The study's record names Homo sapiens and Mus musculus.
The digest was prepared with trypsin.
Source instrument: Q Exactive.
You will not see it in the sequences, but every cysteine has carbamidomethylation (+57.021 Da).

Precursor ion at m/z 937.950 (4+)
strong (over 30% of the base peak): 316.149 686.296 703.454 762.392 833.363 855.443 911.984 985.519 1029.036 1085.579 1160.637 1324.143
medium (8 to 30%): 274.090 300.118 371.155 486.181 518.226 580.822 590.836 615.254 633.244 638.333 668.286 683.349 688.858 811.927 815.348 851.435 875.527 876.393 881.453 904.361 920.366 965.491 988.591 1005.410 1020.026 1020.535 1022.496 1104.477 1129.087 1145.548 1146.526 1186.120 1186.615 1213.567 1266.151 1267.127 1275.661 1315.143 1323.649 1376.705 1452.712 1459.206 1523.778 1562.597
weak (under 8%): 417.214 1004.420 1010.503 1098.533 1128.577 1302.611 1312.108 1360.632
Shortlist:
- SLDPSDAFNGVDCNSLSFLSVFTDGDLGDSGKRKK, 99%
Elemental formula: C160H250N44O58S; Share of listed intensity explained: 76%; Backbone bonds with an ion: 20 of 34
Ions assigned: [(300.118, "internal DPS"), (316.149, "b3"), (371.155, "internal PSDA"), (518.226, "internal PSDAF"), (580.822, "y11 2+"), (615.254, "b6"), (638.333, "y12 2+"), (668.286, "b7-H2O"), (686.296, "b7"), (688.858, "y13 2+"), (703.454, "y6"), (762.392, "y14 2+"), (811.927, "y15 2+"), (815.348, "b8-H2O"), (833.363, "b8"), (855.443, "y16 2+"), (911.984, "y17 2+"), (985.519, "y18 2+"), (988.591, "y9"), (1004.420, "b10"), (1020.026, "y19-H2O 2+"), (1020.535, "y19-H2O 2+ M+1"), (1029.036, "y19 2+"), (1085.579, "y20 2+"), (1129.087, "y21 2+"), (1160.637, "y11"), (1186.120, "y22 2+"), (1186.615, "y22 2+ M+1"), (1275.661, "y12"), (1315.143, "y24-NH3 2+"), (1323.649, "y24 2+"), (1324.143, "y24 2+ M+1"), (1376.705, "y13"), (1523.778, "y14"), (1562.597, "b15-NH3")]